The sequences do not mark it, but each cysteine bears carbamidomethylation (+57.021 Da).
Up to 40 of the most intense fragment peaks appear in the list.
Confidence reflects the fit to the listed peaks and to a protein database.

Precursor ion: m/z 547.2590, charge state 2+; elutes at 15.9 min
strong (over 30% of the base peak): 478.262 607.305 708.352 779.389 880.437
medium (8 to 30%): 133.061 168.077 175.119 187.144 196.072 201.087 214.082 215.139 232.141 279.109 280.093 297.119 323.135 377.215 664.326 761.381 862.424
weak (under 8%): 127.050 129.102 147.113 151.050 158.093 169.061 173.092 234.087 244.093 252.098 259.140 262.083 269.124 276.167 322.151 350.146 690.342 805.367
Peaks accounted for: 158.093 y1-NH3, 173.092 internal TA, 175.119 y1, 196.072 b2-H2O, 214.082 b2, 259.140 y2-NH3, 276.167 y2, 297.119 b3-H2O, 377.215 y3, 478.262 y4, 607.305 y5, 690.342 y6-H2O, 708.352 y6, 761.381 y7-H2O, 779.389 y7, 862.424 y8-H2O, 880.437 y8
Proposed peptide: (ac)-GNTATETTTR - very strong
Modified residues: acetylation on the N-terminus; Molecular formula: C42H72N14O20; Error: -1.2 ppm; Protein match: Smoothelin (SMTN, P53814); Residues: 643-652; Precursor neutral mass: 1092.503 Da

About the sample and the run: Source species: Homo sapiens. Recorded for this sample: clinical group: histologically normal; time: adult; material: urinary bladder; extract: SDS-PAGE gel protein fractionation; method: gel fractionation, LTQ Orbitrap Elite; fraction: 13. Proteolysis: trypsin. The technique used to fragment the peptides was HCD.